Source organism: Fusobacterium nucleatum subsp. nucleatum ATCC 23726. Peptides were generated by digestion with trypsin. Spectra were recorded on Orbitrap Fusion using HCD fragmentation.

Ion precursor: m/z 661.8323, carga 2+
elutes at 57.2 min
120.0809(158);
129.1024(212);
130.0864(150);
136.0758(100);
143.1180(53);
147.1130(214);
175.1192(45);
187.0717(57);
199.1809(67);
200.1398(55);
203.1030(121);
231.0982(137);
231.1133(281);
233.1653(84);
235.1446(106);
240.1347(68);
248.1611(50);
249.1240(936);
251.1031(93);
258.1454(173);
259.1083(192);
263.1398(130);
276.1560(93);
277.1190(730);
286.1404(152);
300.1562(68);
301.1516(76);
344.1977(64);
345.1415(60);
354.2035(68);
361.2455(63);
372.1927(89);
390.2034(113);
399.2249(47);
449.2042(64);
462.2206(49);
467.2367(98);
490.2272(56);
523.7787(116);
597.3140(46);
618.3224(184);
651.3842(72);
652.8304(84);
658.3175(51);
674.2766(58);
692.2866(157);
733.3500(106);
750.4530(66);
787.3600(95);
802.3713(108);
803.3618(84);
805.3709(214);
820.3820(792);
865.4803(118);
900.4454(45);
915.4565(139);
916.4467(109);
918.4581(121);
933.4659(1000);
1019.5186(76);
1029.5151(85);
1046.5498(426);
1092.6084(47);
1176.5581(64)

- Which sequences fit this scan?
  EFILSDRGEEK (secure)

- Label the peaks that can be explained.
  147.1130 y1; 276.1560 y2; 462.2206 y4; 618.3224 y5; 733.3500 y6; 820.3820 y7; 933.4659 y8; 467.2367 y8^2; 1046.5498 y9; 523.7787 y9^2; 597.3140 y10^2; 277.1190 b2; 390.2034 b3; 1176.5581 b10; 129.1024 y1-H2O; 130.0864 y1-NH3; 258.1454 y2-H2O; 301.1516 y5-NH3^2; 802.3713 y7-H2O; 803.3618 y7-NH3; 915.4565 y8-H2O; 916.4467 y8-NH3; 259.1083 b2-H2O; 372.1927 b3-H2O; 249.1240 a2; 652.8304 parent-H2O^2; 187.0717 GE internal; 120.0809 F immonium

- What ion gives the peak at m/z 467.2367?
  The peak at m/z 467.2367 comes from y8^2, that is, the last 8 residues (LSDRGEEK), charge 2+.